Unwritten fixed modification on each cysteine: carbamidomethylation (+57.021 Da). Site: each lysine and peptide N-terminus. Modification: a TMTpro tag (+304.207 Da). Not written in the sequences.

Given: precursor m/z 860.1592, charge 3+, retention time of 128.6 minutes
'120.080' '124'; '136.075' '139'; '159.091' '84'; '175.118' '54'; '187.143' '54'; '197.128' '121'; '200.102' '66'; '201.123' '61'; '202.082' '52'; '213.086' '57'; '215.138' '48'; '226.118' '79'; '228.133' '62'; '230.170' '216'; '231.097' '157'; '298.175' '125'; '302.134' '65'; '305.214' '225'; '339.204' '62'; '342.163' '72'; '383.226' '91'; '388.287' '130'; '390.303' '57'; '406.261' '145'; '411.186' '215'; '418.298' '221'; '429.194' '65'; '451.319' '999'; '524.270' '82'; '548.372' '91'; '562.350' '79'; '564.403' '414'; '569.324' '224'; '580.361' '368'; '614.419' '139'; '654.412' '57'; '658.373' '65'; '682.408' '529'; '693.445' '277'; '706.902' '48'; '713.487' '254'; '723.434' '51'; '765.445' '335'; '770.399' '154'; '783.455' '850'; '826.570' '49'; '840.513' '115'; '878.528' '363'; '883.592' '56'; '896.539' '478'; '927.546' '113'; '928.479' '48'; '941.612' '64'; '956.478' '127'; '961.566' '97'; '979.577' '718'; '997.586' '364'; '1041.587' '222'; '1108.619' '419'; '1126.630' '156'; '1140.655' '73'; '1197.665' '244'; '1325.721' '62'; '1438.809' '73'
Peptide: TYLTITEAQLVNSFLEK, probability 99%
Organism: Mus musculus; Measured neutral mass: 2577.456 Da; Order not shown by the fragments: none
Annotated peaks: 451.319 [y1 +K], 580.361 [y2 +E], 693.445 [y3 +L], 840.513 [y4 +F], 927.546 [y5 +S], 1041.587 [y6 +N], 1140.655 [y7 +V], 406.261 [b1 +T], 569.324 [b2 +Y], 682.408 [b3 +L], 783.455 [b4 +T], 896.539 [b5 +I], 997.586 [b6 +T], 1126.630 [b7 +E], 1197.665 [b8 +A], 1325.721 [b9 +Q], 1438.809 [b10 +L], 562.350 [y2-18], 765.445 [b4-18], 878.528 [b5-18], 979.577 [b6-18], 1108.619 [b7-18], 654.412 [a3], 187.143 [int LT-28], 197.128 [int LT-18], 200.102 [int AQ], 202.082 [int NS], 213.086 [int TE-18], 215.138 [int LT], 231.097 [int TE], 302.134 [int TEA], 120.080 [Imm-F], 136.075 [Imm-Y], 305.214 [whole tag]

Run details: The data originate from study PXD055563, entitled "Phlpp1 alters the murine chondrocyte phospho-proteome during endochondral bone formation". Sample organism: Mus musculus. The sample: material: chondrocytes; extract: total protein (unenriched); fraction: 01. Digested with trypsin. Instrument = Orbitrap Fusion Lumos.